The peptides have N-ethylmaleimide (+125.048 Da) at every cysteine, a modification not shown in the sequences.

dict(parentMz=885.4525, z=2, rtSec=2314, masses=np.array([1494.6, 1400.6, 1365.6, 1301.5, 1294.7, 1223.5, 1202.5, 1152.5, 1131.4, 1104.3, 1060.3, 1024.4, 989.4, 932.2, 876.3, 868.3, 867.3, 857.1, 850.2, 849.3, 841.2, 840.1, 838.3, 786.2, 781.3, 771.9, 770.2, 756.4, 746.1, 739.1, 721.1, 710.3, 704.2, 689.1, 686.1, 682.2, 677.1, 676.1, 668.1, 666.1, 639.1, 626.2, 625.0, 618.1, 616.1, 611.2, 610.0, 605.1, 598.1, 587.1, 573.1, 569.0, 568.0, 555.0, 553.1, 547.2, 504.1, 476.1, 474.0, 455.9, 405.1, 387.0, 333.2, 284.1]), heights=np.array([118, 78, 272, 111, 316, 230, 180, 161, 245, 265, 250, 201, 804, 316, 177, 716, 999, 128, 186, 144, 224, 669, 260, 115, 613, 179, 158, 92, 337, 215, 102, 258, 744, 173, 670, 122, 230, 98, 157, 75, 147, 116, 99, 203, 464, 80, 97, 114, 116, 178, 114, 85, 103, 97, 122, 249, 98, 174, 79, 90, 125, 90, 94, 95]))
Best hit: AAAGVVVAAAGGEGAAAAEEK
Confidence in the match: 99%
Formula: C74H124N22O28; Theoretical neutral mass: 1768.8955 Da; Precursor mass error: -2.9 ppm; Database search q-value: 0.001; Peptide ends: one end was not made by the enzyme
Peaks accounted for: y3-H2O = 387.0, y3 = 405.1, y4 = 476.1, y5 = 547.2, y6 = 618.1, b8 = 639.1, a9 = 682.2, y7 = 689.1, b9 = 710.3, y8 = 746.1, b10 = 781.3, b11 = 838.3, prec-H2O 2+ = 876.3, y10 = 932.2, y11 = 989.4, b13 = 1024.4, y12 = 1060.3, y13 = 1131.4, b15 = 1152.5, y14 = 1202.5, b16 = 1223.5, b17 = 1294.7, y15 = 1301.5, b18 = 1365.6, y16 = 1400.6, b19 = 1494.6

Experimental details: Digestion was done with trypsin. The mass spectrometer used was Orbitrap Fusion Lumos, with CID as the fragmentation method. MS2 resolution: low (0.5 m/z tolerance).